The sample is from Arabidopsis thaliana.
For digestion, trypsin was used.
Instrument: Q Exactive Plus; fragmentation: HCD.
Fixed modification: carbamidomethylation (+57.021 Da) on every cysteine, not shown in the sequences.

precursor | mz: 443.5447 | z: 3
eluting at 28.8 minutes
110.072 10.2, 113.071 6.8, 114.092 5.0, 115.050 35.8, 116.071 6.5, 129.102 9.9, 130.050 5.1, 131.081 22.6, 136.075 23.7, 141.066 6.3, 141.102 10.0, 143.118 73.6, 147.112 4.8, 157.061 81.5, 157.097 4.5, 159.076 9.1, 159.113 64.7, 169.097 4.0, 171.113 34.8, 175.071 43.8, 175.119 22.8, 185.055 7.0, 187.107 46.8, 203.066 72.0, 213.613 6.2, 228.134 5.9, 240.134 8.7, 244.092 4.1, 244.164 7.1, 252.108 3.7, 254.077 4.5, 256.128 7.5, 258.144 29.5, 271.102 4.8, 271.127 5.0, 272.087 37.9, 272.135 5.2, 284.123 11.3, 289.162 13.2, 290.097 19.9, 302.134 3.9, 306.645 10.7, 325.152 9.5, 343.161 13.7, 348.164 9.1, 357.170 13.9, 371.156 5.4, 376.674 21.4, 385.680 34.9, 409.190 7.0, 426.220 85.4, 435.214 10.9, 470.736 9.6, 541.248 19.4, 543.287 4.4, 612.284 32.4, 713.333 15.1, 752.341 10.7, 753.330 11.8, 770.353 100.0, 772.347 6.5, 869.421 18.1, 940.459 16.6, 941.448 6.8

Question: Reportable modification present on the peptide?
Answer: The answer is no.

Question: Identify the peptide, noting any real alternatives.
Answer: SDSVAVGTADHNR (99%)

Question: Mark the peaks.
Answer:
Imm-H	110.072
int. VG-CO	129.102
int. GT-CO	131.081
int. GT-H2O	141.066
int. VA-CO	143.118
int. VG	157.097
int. GT	159.076
int. SV-CO	159.113
int. SV-H2O	169.097
int. VA	171.113
a2	175.071
y1	175.119
b2-H2O	185.055
int. SV	187.107
b2	203.066
y3++	213.613
int. AVG	228.134
int. SVA-H2O	240.134
int. HN	252.108
int. SVA	258.144
y4++	271.127
b3-H2O	272.087
y2-NH3	272.135
int. DSV-H2O	284.123
y2	289.162
b3	290.097
int. DSV	302.134
y5++	306.645
y6-H2O++	348.164
y6++	357.170
b4-H2O	371.156
y7-H2O++	376.674
y7++	385.680
y3-NH3	409.190
y3	426.220
y8++	435.214
y9++	470.736
y4	541.248
y5	612.284
y6	713.333
y7-H2O	752.341
y7-NH3	753.330
y7	770.353
y8	869.421
y9	940.459

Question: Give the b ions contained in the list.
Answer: b2 and b3.